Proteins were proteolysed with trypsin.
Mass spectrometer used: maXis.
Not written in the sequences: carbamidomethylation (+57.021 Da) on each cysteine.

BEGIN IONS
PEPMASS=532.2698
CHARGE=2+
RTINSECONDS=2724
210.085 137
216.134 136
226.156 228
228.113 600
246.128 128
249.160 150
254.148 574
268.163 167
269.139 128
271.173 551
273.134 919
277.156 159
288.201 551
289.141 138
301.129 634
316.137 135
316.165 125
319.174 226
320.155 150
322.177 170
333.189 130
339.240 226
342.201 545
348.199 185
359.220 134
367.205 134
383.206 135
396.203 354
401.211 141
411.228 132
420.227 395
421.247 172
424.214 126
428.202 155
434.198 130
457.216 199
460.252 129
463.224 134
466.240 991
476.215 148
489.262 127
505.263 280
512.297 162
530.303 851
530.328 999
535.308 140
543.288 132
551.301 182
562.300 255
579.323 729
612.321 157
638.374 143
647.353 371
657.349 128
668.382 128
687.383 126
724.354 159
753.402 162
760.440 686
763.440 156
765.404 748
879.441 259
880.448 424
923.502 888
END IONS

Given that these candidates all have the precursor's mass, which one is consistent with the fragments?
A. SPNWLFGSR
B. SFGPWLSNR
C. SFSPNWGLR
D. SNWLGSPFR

A, which is SPNWLFGSR. Matched ions (b and y): 6 for A, 0 for B, 1 for C and 0 for D.

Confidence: 0.99
Labelled peaks: 466.240 -> y4, 765.404 -> y6, 579.323 -> y5, 879.441 -> y7, 562.300 -> y5-NH3, 319.174 -> y3, 383.206 -> y6++